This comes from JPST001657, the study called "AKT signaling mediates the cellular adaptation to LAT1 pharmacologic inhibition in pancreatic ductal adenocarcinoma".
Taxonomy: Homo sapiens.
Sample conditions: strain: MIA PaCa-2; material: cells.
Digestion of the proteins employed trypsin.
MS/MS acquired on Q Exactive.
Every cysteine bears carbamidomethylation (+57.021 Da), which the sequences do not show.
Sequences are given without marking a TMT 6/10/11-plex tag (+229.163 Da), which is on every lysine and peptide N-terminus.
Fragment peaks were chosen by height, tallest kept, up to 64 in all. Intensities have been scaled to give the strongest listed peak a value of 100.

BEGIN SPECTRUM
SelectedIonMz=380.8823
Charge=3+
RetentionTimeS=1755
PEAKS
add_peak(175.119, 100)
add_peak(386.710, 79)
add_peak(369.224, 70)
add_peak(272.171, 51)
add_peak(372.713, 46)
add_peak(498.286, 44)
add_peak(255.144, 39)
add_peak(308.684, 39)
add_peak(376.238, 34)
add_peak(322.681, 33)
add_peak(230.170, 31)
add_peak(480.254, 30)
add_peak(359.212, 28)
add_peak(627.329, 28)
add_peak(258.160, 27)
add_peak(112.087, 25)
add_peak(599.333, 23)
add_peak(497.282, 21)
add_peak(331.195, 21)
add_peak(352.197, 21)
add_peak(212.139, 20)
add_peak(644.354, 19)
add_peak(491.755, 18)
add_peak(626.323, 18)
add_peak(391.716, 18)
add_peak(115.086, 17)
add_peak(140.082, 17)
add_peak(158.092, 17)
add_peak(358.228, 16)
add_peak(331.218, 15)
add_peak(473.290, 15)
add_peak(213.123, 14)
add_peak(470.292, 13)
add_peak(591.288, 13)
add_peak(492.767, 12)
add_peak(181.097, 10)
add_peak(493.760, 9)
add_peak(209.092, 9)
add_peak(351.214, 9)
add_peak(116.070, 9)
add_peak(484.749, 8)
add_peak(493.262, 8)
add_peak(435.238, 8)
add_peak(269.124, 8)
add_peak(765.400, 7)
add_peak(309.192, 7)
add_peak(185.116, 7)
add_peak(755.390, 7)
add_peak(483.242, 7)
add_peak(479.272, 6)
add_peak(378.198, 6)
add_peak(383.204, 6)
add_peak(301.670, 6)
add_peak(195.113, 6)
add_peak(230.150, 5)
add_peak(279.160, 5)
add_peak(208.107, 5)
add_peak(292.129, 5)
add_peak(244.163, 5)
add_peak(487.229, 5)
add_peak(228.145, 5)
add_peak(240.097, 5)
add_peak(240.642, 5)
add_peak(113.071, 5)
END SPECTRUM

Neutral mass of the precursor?
Applying (m/z − 1.00728) × 3 yields 1139.625 Da.

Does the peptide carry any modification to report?
No reportable modification.

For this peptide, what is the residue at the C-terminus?
Arginine, i.e. R.

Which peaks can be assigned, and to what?
y1 +R: 175.119
y2 +P: 272.171
y3 +P: 369.224
y3²⁺: 185.116
y4 +Q: 497.282
y5 +E: 626.323
y6²⁺ +R: 391.716
b1 +E: 359.212
b2²⁺ +R: 258.160
b3 +E: 644.354
b3²⁺: 322.681
b4²⁺ +Q: 386.710
b5²⁺ +P: 435.238
y1-NH3: 158.092
y2-NH3: 255.144
y3-H2O: 351.214
y3-NH3: 352.197
y4-H2O: 479.272
y4-NH3: 480.254
y6-NH3: 765.400
y6-NH3²⁺: 383.204
b2-NH3: 498.286
b3-NH3: 627.329
b4-NH3: 755.390
b4-NH3²⁺: 378.198
a1: 331.218
int. PP: 195.113
R-NH3 immonium: 112.087
cleaved tag: 230.170

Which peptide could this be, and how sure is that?
#1 EREQPPR: near certain